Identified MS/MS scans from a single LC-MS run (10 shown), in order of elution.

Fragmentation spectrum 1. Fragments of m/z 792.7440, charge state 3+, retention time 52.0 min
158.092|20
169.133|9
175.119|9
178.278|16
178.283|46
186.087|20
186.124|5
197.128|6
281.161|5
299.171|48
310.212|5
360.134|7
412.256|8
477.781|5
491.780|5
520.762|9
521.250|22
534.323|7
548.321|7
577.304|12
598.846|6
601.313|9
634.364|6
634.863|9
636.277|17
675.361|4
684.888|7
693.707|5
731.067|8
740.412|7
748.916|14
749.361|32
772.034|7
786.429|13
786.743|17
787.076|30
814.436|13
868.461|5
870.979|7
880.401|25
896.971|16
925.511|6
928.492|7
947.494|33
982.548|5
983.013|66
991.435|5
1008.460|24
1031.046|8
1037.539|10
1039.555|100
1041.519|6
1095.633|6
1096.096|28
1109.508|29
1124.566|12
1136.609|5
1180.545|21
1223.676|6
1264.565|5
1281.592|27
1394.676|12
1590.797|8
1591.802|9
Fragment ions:
175.119  y1
521.250  y4
636.277  y5
749.361  y6
880.401  y7
1008.460  y8
1109.508  y9
1180.545  y10
1281.592  y11
1394.676  y12
1590.797  y14
1124.566  y20++
601.313  b5
786.429  b7
982.548  b9
491.780  b9++
1095.633  b10
548.321  b10++
598.846  b11++
634.364  b12++
684.888  b13++
748.916  b14++
814.436  b15++
870.979  b16++
928.492  b17++
158.092  y1-NH3
991.435  y8-NH3
1264.565  y11-NH3
786.743  parent-H2O+++
787.076  parent-NH3+++
169.133  internal PV-CO
186.087  internal NA
186.124  internal GK
197.128  internal PV
299.171  internal NAL
310.212  internal PVI
360.134  internal C[+71.0371]NA
1591.802  y14 13C
Call: KC[+71.0371]NALGKPVITATQMLDSMQR
P(correct): 90%
Neutral mass: 2375.210 Da

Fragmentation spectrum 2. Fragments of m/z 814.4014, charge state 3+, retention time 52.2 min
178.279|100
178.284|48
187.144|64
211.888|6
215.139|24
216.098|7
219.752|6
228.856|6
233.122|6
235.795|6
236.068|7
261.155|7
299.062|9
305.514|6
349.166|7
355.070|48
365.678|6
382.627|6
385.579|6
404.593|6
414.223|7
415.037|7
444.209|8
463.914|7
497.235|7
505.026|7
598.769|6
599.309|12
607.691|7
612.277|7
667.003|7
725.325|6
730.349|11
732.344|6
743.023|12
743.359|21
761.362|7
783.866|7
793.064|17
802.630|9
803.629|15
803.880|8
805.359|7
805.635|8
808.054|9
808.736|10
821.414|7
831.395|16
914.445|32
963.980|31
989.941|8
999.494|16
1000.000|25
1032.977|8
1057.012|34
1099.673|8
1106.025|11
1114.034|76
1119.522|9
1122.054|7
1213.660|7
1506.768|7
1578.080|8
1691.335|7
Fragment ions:
349.166  y2
599.309  y4
730.349  y5
365.678  y5++
831.395  y6
743.359  y12++
821.414  y13++
914.445  y15++
963.980  y16++
999.494  y17++
1057.012  y18++
1114.034  y19++
743.023  y19+++
215.139  b2
444.209  b4
497.235  b5-H2O
187.144  a2
1000.000  y17++ 13C
Call: TINDAVADRPDDLTITMHIC[+71.0371]R
P(correct): 90%
Neutral mass: 2440.182 Da

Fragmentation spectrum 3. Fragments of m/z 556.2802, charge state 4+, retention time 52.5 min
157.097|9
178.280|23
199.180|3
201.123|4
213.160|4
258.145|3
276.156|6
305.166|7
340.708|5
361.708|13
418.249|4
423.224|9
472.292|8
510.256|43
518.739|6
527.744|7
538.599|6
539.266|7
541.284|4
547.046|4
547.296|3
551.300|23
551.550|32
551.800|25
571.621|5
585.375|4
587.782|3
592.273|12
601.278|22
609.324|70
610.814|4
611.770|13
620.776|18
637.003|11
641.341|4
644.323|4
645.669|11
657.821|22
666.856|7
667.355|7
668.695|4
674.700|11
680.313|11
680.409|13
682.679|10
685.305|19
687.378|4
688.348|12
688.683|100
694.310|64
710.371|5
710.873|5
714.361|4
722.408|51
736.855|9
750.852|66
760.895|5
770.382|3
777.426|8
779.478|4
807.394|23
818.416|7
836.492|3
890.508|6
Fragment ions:
276.156  y2
423.224  y3
510.256  y4
609.324  y5
305.166  y5++
722.408  y6
361.708  y6++
418.249  y7++
620.776  b12++
694.310  b13++
750.852  b14++
807.394  b15++
538.599  b15+++
571.621  b16+++
258.145  y2-H2O
641.341  y11-H2O++
611.770  b12-H2O++
213.160  internal IV
Call: ADPKTDGTHSETFIIVSFEK
P(correct): 90%
Formula: C99H152N24O34 | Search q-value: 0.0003 | Neutral mass: 2221.092 Da

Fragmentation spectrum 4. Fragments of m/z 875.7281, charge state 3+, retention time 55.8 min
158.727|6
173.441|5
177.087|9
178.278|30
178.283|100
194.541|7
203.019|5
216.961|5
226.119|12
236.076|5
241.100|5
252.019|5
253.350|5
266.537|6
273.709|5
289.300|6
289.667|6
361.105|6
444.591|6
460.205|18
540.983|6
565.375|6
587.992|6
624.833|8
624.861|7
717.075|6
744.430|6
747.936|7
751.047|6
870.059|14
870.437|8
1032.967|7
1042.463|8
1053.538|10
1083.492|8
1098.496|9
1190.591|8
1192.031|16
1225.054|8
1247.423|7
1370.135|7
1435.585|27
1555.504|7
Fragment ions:
177.087  y2
460.205  y5
1435.585  y13
1098.496  y19++
1053.538  b9
1190.591  b10
1032.967  b17++
1083.492  b18++
1225.054  b21++
226.119  b2-H2O
870.059  parent-NH3+++
Call: DKGENPLIWHPDMDREMTPGESA
P(correct): 90%
Formula: C111H169N31O39S2 | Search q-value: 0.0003 | Neutral mass: 2624.162 Da

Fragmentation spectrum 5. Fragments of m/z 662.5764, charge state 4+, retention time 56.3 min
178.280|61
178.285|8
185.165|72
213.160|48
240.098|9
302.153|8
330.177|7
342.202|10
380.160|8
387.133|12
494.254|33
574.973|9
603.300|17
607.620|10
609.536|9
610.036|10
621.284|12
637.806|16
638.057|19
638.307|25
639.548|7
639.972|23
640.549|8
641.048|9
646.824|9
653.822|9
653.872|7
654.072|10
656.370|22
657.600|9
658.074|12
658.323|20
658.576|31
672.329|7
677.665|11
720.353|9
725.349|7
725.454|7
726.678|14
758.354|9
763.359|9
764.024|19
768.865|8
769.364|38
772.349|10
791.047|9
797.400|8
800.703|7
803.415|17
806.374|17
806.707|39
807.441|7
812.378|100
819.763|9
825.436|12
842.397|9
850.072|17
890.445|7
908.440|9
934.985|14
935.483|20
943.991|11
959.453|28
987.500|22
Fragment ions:
603.300  y5
302.153  y5++
803.415  y7
890.445  y8
987.500  y9
494.254  y9++
725.349  y14++
768.865  y15++
842.397  y16++
607.620  y17+++
959.453  y18++
639.972  y18+++
677.665  y19+++
726.678  y20+++
769.364  y21+++
812.378  y22+++
609.536  y22++++
850.072  y23+++
637.806  y23++++
213.160  b2
342.202  b3
185.165  a2
658.074  parent-H2O++++
658.323  parent-NH3++++
638.057  y23++++ 13C
638.307  y23++++ 13C2
658.576  parent-NH3++++ 13C
Call: VLEQM[Oxidation]IPHFSGSFGNPSSIHSFGR
P(correct): 95%
Formula: C118H175N33O35S | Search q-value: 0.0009 | Neutral mass: 2646.276 Da

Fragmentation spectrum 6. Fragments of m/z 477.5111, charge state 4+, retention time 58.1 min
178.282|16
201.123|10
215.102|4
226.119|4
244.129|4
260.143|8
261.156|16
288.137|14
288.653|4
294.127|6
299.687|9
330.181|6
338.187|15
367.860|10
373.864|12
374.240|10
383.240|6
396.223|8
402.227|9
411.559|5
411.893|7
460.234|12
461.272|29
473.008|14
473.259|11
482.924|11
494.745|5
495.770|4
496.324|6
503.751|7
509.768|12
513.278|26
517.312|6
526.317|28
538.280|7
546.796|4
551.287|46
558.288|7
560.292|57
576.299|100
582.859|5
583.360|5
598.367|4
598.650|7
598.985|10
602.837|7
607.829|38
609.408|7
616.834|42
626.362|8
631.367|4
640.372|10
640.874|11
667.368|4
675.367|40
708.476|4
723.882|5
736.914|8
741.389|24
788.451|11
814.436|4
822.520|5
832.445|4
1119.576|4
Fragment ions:
261.156  y2
374.240  y3
461.272  y4
576.299  y5
288.653  y5++
675.367  y6
338.187  y6++
788.451  y7
736.914  y13++
598.650  y15+++
288.137  b2
460.234  b7++
509.768  b8++
1119.576  b9
560.292  b9++
373.864  b9+++
616.834  b10++
411.559  b10+++
723.882  b12++
482.924  b12+++
244.129  y2-NH3
558.288  y5-H2O
551.287  b9-H2O++
607.829  b10-H2O++
260.143  a2
473.008  parent-H2O++++
473.259  parent-NH3++++
201.123  internal VT
215.102  internal VD
411.893  b10+++ 13C
598.985  y15+++ 13C
Call: IC[+71.0371]FPHLHVTIVDSLNK
P(correct): 90%
Neutral mass: 1906.015 Da

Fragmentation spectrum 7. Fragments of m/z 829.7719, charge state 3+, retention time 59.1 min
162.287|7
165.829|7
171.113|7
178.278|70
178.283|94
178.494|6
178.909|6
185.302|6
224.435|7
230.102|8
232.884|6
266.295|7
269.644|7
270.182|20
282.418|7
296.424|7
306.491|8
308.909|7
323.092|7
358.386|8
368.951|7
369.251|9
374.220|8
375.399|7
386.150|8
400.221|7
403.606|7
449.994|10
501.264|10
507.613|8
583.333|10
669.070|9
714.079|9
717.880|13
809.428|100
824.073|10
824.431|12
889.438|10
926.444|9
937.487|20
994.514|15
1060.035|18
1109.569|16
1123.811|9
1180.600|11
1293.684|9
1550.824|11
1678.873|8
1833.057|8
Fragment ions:
583.333  y5
809.428  y7
937.487  y8
994.514  y18++
1060.035  y19++
1109.569  y20++
171.113  b2
270.182  b3
369.251  b4
1180.600  b11
1293.684  b12
1550.824  b15
1678.873  b16
Call: AVVVMDSDHIILSAVQPETVAHR
P(correct): 90%
Formula: C108H179N31O34S | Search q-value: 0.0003 | Neutral mass: 2486.294 Da

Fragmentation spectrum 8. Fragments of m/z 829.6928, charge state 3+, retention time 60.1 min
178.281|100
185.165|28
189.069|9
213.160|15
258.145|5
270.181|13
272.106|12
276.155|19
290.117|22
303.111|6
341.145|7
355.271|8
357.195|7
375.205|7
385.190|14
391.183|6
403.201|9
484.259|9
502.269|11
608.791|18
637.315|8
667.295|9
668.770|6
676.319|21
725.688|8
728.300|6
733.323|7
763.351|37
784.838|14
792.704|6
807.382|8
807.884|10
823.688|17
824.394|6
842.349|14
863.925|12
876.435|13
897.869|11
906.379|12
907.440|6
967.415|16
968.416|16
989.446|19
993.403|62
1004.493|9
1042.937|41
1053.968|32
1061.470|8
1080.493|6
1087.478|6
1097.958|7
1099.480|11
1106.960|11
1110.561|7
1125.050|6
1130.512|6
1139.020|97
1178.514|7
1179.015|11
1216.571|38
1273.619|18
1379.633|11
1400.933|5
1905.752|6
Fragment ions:
276.155  y2
391.183  y3
667.295  y5
967.415  y7
1080.493  y8
784.838  y12++
842.349  y13++
906.379  y14++
993.403  y15++
1042.937  y16++
1099.480  y17++
733.323  y17+++
1178.514  y19++
189.069  b2
290.117  b3
403.201  b4
502.269  b5
676.319  b6
258.145  y2-H2O
897.869  y14-NH3++
272.106  b3-H2O
385.190  b4-H2O
484.259  b5-H2O
375.205  a4
823.688  parent-H2O+++
968.416  y7 13C
1179.015  y19++ 13C
Call: MGTIVC[+71.0371]QDC[+71.0371]NEAIHYFEDEK
P(correct): 90%
Neutral mass: 2486.057 Da

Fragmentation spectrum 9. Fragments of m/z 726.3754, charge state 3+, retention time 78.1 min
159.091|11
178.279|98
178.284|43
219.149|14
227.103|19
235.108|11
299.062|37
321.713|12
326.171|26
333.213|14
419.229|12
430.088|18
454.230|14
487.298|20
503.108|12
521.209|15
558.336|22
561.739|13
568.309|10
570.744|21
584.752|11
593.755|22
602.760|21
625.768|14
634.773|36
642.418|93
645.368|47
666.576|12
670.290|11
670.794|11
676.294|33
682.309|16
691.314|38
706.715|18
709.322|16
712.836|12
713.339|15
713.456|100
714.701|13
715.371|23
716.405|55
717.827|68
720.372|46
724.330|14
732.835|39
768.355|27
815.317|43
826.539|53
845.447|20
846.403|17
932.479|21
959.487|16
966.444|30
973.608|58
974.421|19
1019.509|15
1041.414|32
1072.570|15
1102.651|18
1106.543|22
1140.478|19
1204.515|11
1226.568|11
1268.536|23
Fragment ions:
333.213  y3
642.418  y6
321.713  y6++
713.456  y7
826.539  y8
973.608  y9
1102.651  y10
974.421  b8
1204.515  b10
602.760  b10++
676.294  b11++
732.835  b12++
768.355  b13++
593.755  b10-H2O++
720.372  parent-H2O+++
159.091  imm W
Call: QASKEDWETEFLAPVLSVK
P(correct): 90%
Formula: C99H153N23O32 | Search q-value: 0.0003 | Neutral mass: 2176.104 Da

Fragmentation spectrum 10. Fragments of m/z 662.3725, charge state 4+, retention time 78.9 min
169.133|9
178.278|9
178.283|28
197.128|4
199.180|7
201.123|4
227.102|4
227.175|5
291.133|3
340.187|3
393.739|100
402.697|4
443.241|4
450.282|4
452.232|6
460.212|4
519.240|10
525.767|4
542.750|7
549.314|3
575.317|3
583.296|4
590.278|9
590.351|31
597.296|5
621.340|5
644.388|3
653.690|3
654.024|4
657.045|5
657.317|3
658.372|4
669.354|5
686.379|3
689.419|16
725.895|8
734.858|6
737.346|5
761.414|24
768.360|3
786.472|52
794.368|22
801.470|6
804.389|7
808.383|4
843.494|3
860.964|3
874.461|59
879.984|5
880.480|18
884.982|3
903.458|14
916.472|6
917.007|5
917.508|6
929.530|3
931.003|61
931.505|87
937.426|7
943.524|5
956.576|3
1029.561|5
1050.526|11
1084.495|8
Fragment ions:
590.351  y6
689.419  y7
786.472  y8
393.739  y8++
450.282  y9++
443.241  b3
669.354  b11++
725.895  b12++
761.414  b13++
874.461  b15++
931.003  b16++
686.379  b18+++
169.133  internal PV-CO
197.128  internal PV
227.102  internal PE
340.187  internal PEL
931.505  b16++ 13C
Call: KWQPDFITALHIAPELPVGTIATK
P(correct): 90%
Formula: C125H196N30O33 | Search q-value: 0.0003 | Neutral mass: 2645.461 Da

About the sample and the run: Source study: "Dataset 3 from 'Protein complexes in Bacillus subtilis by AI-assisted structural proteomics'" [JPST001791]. In terms of species, the sample is from Bacillus subtilis subsp. subtilis str. 168. In-cell crosslinking mass spectrometry with the cleavable crosslinker DSSO was used to map protein-protein interactions in Bacillus subtilis. For this dataset the soluble proteome of crosslinked cells was separated by protein size exclusion chromatography into pools, each digested, with crosslinked peptides enriched and fractionated by cation exchange and peptide size exclusion chromatography before LC-MS; results were used to validate AlphaFold-Multimer models. Sample details: strain: 168; material: cells, soluble proteome; treatment: in-cell crosslinking with DSSO; extract: crosslinked peptides enriched by cation exchange and size exclusion chromatography. Digest: trypsin. MS instrument: Orbitrap Fusion Lumos.